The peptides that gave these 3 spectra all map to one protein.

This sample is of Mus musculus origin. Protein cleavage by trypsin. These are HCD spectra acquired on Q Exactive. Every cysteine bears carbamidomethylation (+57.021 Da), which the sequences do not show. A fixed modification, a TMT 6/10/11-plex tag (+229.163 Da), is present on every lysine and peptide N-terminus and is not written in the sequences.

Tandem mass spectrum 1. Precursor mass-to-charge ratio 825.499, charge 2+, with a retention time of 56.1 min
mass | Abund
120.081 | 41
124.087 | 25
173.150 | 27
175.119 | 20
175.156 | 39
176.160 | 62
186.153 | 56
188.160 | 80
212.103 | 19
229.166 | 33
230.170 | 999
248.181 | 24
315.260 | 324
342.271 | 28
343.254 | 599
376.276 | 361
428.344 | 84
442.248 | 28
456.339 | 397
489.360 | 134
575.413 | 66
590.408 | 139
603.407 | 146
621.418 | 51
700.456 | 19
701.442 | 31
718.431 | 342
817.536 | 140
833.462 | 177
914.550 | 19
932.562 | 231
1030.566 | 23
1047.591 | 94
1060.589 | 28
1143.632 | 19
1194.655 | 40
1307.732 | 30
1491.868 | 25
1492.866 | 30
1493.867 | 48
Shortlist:
1) LLFN[Deamidated]DVQTLK	99%
Annotated peaks: 376.28 [y1], 489.36 [y2], 590.41 [y3], 817.54 [y5], 932.56 [y6], 1047.59 [y7], 1194.66 [y8], 1307.73 [y9], 343.25 [b1], 456.34 [b2], 603.41 [b3], 718.43 [b4], 833.46 [b5], 1060.59 [b7], 700.46 [y4-18], 701.44 [y4-17], 914.55 [y6-18], 1030.57 [y7-17], 1143.63 [b8-18], 315.26 [a1], 428.34 [a2], 575.41 [a3], 120.08 [Imm-F], 230.17 [tag ion]

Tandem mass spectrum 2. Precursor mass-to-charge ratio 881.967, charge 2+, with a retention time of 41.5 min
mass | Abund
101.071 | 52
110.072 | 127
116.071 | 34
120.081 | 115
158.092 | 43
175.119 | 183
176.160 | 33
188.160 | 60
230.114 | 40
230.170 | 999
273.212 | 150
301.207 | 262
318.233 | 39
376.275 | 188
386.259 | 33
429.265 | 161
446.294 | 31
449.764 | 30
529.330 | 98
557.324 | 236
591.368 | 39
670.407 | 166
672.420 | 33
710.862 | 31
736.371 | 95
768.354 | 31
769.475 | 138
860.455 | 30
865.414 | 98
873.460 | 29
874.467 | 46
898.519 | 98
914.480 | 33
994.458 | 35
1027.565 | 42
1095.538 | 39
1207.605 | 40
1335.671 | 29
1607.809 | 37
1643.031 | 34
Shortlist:
1) AQQLVEETQGFQR	99%
Annotated peaks: 175.12 [y1], 736.37 [y6], 865.41 [y7], 994.46 [y8], 301.21 [b1], 429.27 [b2], 557.32 [b3], 670.41 [b4], 769.48 [b5], 898.52 [b6], 1027.57 [b7], 158.09 [y1-17], 273.21 [a1], 529.33 [a3], 873.46 [prec-17^2], 230.11 [TQ internal], 101.07 [Imm-Q], 120.08 [Imm-F], 230.17 [tag ion]

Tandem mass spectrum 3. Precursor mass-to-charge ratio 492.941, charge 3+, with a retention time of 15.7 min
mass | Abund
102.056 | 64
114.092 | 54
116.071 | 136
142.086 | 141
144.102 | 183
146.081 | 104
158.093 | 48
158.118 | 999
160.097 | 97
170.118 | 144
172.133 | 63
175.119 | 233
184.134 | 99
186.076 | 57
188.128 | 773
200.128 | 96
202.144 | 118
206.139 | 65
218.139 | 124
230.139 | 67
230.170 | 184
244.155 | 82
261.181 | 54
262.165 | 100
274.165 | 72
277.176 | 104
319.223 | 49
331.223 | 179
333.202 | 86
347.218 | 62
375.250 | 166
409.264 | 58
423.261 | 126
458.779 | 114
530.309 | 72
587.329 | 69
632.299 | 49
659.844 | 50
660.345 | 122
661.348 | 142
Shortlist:
1) EKEAE[Methyl]NER	85%
Annotated peaks: 175.12 [y1], 632.30 [y5], 423.26 [b3^2], 458.78 [b4^2], 530.31 [b5^2], 587.33 [b6^2], 158.09 [y1-17], 102.06 [Imm-E], 230.17 [tag ion]

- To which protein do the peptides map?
  Plectin (Plec, Q9QXS1).